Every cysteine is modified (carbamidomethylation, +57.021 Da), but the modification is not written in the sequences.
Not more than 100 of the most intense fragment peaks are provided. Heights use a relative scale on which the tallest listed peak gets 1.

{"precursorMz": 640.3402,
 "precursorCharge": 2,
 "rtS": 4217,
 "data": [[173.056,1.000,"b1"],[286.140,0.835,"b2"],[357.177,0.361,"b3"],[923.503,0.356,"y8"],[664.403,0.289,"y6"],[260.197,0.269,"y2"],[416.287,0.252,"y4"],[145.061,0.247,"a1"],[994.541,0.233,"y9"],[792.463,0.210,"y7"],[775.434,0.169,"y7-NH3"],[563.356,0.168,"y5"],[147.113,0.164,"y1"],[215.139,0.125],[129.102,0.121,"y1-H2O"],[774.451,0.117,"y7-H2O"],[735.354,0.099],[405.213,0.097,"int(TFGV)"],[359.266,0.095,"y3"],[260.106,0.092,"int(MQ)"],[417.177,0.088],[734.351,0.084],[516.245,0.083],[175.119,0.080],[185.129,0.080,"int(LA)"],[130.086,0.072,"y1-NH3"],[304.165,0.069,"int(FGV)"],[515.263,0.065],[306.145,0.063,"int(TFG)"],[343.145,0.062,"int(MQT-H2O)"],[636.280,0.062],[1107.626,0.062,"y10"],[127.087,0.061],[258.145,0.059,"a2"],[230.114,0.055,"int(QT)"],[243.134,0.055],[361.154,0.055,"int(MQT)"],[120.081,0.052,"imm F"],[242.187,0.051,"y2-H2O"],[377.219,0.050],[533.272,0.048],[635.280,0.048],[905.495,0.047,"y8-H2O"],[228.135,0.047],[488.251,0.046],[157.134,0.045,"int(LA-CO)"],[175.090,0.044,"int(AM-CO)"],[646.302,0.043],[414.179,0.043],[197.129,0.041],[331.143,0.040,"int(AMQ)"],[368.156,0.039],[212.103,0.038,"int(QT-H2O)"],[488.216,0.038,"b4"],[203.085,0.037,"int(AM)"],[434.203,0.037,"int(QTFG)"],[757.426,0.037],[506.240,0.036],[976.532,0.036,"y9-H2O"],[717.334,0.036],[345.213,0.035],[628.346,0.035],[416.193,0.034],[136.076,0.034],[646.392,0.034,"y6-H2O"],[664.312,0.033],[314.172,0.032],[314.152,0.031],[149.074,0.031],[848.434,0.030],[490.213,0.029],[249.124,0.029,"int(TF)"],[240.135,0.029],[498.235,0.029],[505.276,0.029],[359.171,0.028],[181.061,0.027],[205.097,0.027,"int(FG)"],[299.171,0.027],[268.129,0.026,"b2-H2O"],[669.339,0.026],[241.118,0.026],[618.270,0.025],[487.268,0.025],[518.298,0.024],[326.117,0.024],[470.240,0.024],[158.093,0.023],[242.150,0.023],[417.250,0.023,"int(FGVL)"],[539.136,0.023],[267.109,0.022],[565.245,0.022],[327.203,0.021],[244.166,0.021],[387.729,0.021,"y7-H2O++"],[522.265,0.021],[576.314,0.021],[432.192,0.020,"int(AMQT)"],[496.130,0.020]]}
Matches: {"(carb)-ELAMQTFGVLK": 0.99}
PTMs: carbamylation on the N-terminus
Elemental formula: C57H94N14O17S
Precursor error: +1.3 ppm
Intensity explained: 74%
Cleavages seen: 10 of 10
Source protein: ATP-dependent RNA helicase DDX18 (DDX18, Q9NVP1)
Residues: 262-272
Protein's organism: Homo sapiens
Precursor neutral mass: 1278.666 Da
Residues the ladder does not order: none

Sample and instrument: Sample: Homo sapiens. Sample details: clinical group: histologically normal; time: adult; material: CD4+ T cells; extract: basic reversed-phase peptide fractionation; method: basic reversed-phase fractionation, LTQ Orbitrap Elite; fraction: 17. The digest was prepared with trypsin. Fragmentation type: HCD.